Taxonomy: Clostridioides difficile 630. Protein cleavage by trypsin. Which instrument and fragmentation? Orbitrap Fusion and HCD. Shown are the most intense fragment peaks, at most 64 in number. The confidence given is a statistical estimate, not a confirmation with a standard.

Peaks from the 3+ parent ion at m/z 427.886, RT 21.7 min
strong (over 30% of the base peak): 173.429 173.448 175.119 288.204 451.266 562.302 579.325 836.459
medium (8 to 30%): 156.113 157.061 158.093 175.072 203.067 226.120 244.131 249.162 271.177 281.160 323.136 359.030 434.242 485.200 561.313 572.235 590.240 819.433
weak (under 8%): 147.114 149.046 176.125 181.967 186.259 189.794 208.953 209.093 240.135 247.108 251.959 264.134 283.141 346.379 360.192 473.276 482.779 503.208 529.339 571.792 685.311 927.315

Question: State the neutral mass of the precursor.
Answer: Taking the proton mass 1.00728 off the m/z and then multiplying by 3 gives 1280.636 Da.

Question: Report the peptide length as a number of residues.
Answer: It contains 11 residues.

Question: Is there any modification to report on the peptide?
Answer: Modifications to report: none.

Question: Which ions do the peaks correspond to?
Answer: 175.119 y1, 288.204 y2, 451.266 y3, 579.325 y4, 836.459 y7, 482.779 y8 2+, 203.067 b2, 503.208 b5, 590.240 b6, 158.093 y1-NH3, 271.177 y2-NH3, 434.242 y3-NH3, 561.313 y4-H2O, 562.302 y4-NH3, 819.433 y7-NH3, 485.200 b5-H2O, 572.235 b6-H2O, 685.311 b7-H2O, 175.072 a2, 244.131 internal-DK, 176.125 y1 isotope

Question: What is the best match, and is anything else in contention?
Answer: SDDKGSIQYIR
P(correct): 0.99

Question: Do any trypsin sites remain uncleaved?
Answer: The chain stayed uncut after K4, which makes 1.